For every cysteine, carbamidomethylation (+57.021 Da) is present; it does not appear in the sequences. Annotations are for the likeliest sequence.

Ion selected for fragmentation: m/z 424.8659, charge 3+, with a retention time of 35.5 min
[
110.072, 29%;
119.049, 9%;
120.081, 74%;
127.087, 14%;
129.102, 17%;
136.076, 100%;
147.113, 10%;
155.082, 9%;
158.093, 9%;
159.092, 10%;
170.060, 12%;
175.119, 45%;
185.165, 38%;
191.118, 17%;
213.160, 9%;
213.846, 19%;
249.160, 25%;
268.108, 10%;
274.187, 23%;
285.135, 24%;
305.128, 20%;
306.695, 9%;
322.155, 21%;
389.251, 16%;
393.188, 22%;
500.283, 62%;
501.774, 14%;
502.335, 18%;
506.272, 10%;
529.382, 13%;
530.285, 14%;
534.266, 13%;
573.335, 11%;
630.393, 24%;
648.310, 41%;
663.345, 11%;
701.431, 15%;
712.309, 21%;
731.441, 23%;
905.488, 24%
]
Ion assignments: 136.076 [immonium Y] | 120.081 [immonium F] | 175.119 [y1] | 648.310 [y5-CH4SO] | 110.072 [immonium H] | 249.160 [a2] | 712.309 [y5] | 534.266 [y4-CH4SO] | 158.093 [y1-NH3]
Rank 1: YIFHNFM[+15.9949]ER
Conf.: 90%
Other possibilities: none found
Formula: C59H81N15O15S; Mass error: +0.1 ppm; Cleavages seen: 2 of 8; Taxon: Homo sapiens

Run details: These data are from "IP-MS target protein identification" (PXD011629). Conditions of this sample: material: SDS-PAGE gel band of immunoprecipitate; treatment: immunoprecipitation with monoclonal antibody; extract: antibody pull-down, in-gel digest. Digestion: trypsin. Fragmentation = HCD.